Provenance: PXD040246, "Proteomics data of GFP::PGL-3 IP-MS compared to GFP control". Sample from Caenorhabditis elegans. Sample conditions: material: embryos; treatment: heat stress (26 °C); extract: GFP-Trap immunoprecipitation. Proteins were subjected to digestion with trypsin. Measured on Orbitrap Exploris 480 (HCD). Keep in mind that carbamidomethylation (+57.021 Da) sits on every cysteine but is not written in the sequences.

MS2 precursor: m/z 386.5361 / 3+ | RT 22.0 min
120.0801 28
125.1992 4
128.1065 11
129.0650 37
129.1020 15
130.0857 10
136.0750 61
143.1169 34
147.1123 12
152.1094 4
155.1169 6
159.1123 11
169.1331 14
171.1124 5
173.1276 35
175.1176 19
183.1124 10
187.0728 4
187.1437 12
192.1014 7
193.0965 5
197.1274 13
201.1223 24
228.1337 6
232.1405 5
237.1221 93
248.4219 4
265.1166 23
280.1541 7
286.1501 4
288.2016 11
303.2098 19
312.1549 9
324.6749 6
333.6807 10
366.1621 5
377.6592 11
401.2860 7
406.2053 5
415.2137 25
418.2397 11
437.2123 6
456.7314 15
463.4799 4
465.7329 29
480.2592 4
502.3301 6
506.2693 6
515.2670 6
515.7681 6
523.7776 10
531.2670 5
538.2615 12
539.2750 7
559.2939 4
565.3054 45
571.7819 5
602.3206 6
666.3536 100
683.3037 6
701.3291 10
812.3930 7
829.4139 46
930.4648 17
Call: GAVTYTFDRK
Assignment confidence: secure, 99%
PTMs: none | Formula: C52H80N14O16 | Monoisotopic mass: 1156.5877 Da | Error: -1.0 ppm | Explained intensity: 75% | Bonds covered: 8 of 9 | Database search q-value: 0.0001 | Protein match: Uncharacterized protein R05D3.9 (R05D3.9/R05D3.10, P34542) | Neutral mass: 1156.586 Da | Order not fixed by the main ion series: G1-A2
Ion assignments: 666.3536: y5, 237.1221: TY-CO internal, 136.0750: imm Y, 829.4139: y6, 565.3054: y4, 129.0650: b2, 173.1276: VT-CO internal, 143.1169: AV-CO internal, 465.7329: y7^2, 120.0801: imm F, 415.2137: y6^2, 201.1223: VT internal, 265.1166: TY internal, 303.2098: y2, 930.4648: y7, 456.7314: y7-H2O^2, 129.1020: y1-H2O, 147.1123: y1, 418.2397: y3, 333.6807: y5^2, 130.0857: y1-NH3, 183.1124: VT-H2O internal, 812.3930: y6-NH3, 228.1337: b3, 515.7681: y8^2 M+1, 324.6749: y5-H2O^2, 506.2693: y8-H2O^2, 515.2670: y8^2, 366.1621: TYT internal, 406.2053: y6-H2O^2, 171.1124: AV internal, 152.1094: y2^2